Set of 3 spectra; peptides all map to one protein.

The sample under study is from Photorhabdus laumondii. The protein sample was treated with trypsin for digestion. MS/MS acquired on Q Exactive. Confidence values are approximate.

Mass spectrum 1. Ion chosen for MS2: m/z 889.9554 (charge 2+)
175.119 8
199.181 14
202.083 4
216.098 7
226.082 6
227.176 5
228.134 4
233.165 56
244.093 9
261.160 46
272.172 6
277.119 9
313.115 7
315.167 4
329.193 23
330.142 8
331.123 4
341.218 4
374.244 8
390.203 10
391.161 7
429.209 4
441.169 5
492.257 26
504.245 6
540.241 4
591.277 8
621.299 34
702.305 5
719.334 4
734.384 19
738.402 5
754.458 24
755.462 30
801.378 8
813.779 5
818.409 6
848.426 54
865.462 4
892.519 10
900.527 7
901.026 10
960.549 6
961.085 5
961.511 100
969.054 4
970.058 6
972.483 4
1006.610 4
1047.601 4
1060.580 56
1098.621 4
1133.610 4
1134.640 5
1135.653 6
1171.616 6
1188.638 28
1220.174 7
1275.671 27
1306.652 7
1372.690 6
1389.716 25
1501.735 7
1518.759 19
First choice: LFENSQVLNIEYGPR
Confidence in the match: 99%
Also possible: -
Peaks accounted for: 175.119 [y1], 272.172 [y2], 329.193 [y3], 492.257 [y4], 621.299 [y5], 734.384 [y6], 848.426 [y7], 961.511 [y8], 1060.580 [y9], 1188.638 [y10], 1275.671 [y11], 1389.716 [y12], 1518.759 [y13], 261.160 [b2], 390.203 [b3], 504.245 [b4], 591.277 [b5], 719.334 [b6], 818.409 [b7], 1171.616 [y10-17], 1372.690 [y12-17], 1501.735 [y13-17], 702.305 [b6-17], 801.378 [b7-17], 233.165 [a2], 202.083 [internal-NS], 216.098 [internal-SQ], 226.082 [internal-EN-18], 228.134 [internal-QV], 244.093 [internal-EN], 277.119 [internal-FE], 313.115 [internal-ENS-18], 315.167 [internal-SQV], 330.142 [internal-NSQ], 331.123 [internal-ENS], 341.218 [internal-QVL], 391.161 [internal-FEN], 429.209 [internal-NSQV]

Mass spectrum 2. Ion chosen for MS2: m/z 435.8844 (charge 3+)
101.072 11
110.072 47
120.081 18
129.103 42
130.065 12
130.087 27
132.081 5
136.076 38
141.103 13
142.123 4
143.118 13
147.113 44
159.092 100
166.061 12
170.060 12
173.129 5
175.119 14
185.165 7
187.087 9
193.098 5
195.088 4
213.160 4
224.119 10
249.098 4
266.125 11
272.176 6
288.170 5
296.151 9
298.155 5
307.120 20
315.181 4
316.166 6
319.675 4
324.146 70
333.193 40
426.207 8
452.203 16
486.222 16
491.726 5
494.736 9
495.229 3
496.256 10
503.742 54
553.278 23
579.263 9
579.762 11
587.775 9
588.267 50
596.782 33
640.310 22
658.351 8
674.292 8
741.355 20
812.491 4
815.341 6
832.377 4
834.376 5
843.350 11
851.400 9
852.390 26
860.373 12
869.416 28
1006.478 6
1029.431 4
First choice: IWHQTSGYWK
Confidence in the match: 99%
Also possible: -
Peaks accounted for: 147.113 [y1], 333.193 [y2], 496.256 [y3], 553.278 [y4], 640.310 [y5], 741.355 [y6], 869.416 [y7], 1006.478 [y8], 503.742 [y8^2+], 596.782 [y9^2+], 129.103 [y1-18], 130.087 [y1-17], 315.181 [y2-18], 316.166 [y2-17], 851.400 [y7-18], 852.390 [y7-17], 426.207 [y7-18^2+], 494.736 [y8-18^2+], 495.229 [y8-17^2+], 587.775 [y9-18^2+], 588.267 [y9-17^2+], 272.176 [a2], 266.125 [internal-HQ], 296.151 [internal-WH-28], 324.146 [internal-WH], 452.203 [internal-WHQ], 101.072 [imm Q], 110.072 [imm H], 136.076 [imm Y], 159.092 [imm W]

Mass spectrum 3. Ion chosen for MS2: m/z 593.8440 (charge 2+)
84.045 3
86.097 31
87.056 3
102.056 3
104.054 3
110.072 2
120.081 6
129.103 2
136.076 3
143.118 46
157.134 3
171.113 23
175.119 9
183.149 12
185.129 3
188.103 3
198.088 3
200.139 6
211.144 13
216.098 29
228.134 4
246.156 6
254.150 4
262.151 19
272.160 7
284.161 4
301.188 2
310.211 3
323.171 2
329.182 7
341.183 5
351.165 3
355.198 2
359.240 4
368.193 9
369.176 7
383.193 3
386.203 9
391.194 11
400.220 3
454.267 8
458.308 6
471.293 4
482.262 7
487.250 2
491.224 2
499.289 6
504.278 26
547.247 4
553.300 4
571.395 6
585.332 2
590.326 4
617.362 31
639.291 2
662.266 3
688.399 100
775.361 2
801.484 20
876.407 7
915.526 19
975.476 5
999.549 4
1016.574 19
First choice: GITNIAILESR
Confidence in the match: 99%
Also possible: -
Peaks accounted for: 175.119 [y1], 262.151 [y2], 391.194 [y3], 504.278 [y4], 617.362 [y5], 688.399 [y6], 801.484 [y7], 915.526 [y8], 1016.574 [y9], 171.113 [b2], 272.160 [b3], 386.203 [b4], 499.289 [b5], 487.250 [y4-17], 999.549 [y9-17], 254.150 [b3-18], 368.193 [b4-18], 369.176 [b4-17], 482.262 [b5-17], 553.300 [b6-17], 143.118 [a2], 471.293 [a5], 585.332 [parent-17^2+], 157.134 [internal-IA-28], 185.129 [internal-IA], 188.103 [internal-TN-28], 198.088 [internal-TN-18], 200.139 [internal-NI-28], 216.098 [internal-TN], 228.134 [internal-NI], 329.182 [internal-ITN], 400.220 [internal-TNIA], 84.045 [imm E-18], 86.097 [imm L/I], 87.056 [imm N], 102.056 [imm E]
Probable second peptide in the scan: QHLEMLESNQLVALR (3+), giving 359.240 [y3], 458.308 [y4], 571.395 [y5], 639.291 [b5]

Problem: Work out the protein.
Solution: FAD-dependent oxidoreductase (GPY51_15600, A0A6L9JLU4).

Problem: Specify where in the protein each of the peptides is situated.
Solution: GITNIAILESR (52-62), LFENSQVLNIEYGPR (205-219), IWHQTSGYWK (422-431).

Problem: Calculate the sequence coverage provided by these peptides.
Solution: covered=36; length=434 residues; coverage=8%